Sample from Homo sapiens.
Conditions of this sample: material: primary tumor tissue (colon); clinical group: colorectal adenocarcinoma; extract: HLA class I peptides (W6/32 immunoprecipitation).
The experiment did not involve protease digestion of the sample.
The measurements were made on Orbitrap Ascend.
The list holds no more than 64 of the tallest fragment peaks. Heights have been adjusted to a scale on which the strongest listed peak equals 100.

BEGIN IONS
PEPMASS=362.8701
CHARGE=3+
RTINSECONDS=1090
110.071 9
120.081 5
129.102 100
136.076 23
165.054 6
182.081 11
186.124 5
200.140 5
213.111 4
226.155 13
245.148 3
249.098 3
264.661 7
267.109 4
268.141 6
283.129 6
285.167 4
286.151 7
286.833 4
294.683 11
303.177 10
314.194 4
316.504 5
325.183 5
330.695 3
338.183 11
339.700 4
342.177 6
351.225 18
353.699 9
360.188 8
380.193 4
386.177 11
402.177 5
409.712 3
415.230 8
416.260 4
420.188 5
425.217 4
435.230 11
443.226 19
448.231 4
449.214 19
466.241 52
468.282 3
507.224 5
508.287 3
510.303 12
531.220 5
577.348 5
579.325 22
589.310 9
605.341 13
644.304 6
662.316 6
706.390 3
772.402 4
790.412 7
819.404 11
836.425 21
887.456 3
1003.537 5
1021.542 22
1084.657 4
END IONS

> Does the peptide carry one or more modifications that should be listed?
No modifications to list.

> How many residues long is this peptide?
Residues: 9.

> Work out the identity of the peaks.
182.081 = y(1) +Y, 283.129 = y(2) +T, 420.188 = y(3) +H, 662.316 = y(5) +IE, 790.412 = y(6) +K, 887.456 = y(7) +P, 508.287 = y(8)²⁺ +K, 200.140 = b(2) +AK, 402.177 = y(3)-H2O, 531.220 = y(4)-H2O, 644.304 = y(5)-H2O, 772.402 = y(6)-H2O, 435.230 = y(7)-H2O²⁺, 110.071 = imm. H, 136.076 = imm. Y

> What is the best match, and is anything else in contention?
AKPKIEHTY - 99%